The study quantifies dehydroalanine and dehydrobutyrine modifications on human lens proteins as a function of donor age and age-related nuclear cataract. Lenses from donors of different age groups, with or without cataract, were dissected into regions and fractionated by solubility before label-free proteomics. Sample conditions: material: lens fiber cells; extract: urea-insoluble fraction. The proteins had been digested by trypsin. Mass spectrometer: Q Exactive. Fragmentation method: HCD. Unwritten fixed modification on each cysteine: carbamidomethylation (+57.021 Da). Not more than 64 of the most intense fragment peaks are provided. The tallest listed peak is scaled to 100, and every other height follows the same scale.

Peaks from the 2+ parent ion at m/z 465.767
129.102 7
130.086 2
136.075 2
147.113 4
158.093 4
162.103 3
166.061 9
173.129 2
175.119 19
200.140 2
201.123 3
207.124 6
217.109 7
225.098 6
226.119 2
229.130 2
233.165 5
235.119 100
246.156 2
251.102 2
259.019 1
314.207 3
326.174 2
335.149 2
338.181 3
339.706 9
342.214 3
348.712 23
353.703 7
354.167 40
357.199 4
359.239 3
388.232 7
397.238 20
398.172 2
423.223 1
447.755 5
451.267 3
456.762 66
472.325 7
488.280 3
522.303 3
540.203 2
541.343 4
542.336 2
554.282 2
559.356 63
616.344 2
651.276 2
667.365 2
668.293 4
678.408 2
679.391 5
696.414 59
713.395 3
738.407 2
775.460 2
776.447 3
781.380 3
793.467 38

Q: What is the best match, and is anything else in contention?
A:
1. HPHSLLAR (99%)

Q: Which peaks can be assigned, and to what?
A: 158.093 = y1-NH3, 173.129 = internal-SL-CO, 175.119 = y1, 201.123 = internal-SL, 207.124 = a2, 217.109 = b2-H2O, 225.098 = internal-HS, 229.130 = y2-NH3, 235.119 = b2, 246.156 = y2, 314.207 = internal-SLL, 338.181 = internal-HSL, 339.706 = y6-H2O++, 342.214 = y3-NH3, 348.712 = y6++, 354.167 = b3-H2O, 359.239 = y3, 388.232 = y7-H2O++, 397.238 = y7++, 451.267 = internal-HSLL, 456.762 = parent-H2O++, 472.325 = y4, 541.343 = y5-H2O, 554.282 = b5-H2O, 559.356 = y5, 667.365 = b6-H2O, 678.408 = y6-H2O, 679.391 = y6-NH3, 696.414 = y6, 738.407 = b7-H2O, 775.460 = y7-H2O, 776.447 = y7-NH3, 793.467 = y7

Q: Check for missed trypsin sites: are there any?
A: Count: 0.

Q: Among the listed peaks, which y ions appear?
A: y1, y2, y3, y4, y5, y6 and y7.

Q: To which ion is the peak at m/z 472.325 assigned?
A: Peak m/z 472.325 -> y4: the last 4 residues (LLAR), charge 1+.

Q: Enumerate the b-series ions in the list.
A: b2.